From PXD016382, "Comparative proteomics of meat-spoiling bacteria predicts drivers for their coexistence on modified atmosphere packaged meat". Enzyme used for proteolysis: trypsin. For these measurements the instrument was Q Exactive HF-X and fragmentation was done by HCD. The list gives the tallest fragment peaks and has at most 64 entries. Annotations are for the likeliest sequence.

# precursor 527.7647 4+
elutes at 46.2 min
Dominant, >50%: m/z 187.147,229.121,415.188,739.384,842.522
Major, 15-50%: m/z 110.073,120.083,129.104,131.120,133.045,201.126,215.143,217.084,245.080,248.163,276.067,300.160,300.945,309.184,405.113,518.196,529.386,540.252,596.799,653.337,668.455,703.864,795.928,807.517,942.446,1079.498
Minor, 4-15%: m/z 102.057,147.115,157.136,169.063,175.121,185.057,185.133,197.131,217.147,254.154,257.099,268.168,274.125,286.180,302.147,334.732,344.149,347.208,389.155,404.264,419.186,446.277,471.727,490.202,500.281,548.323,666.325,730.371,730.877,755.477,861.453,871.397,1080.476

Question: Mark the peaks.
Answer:
102.057,imm E
110.073,imm H
129.104,y1-18
133.045,imm C(cam)
147.115,y1
248.163,y2
268.168,internal IAT-18
274.125,b2
286.180,internal IAT
389.155,b3
405.113,internal C(cam)DE
471.727,y8^2+
490.202,a4
518.196,b4
540.252,y9^2+
596.799,y10^2+
653.337,y11^2+
703.864,y12^2+
730.371,y13-18^2+
730.877,y13-17^2+
739.384,y13^2+
795.928,y14^2+
871.397,y7
942.446,y8
1079.498,y9

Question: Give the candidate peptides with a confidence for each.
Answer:
#1 IC(cam)DEIATLIHANENHETK: 99%

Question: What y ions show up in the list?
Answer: y1, y2, y7, y8, y9, y10, y11, y12, y13 and y14.

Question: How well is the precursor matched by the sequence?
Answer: Expected m/z 527.7574; deviation +13.9 ppm.

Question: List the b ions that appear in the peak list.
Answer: b2, b3 and b4.

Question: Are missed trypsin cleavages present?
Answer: The peptide contains none.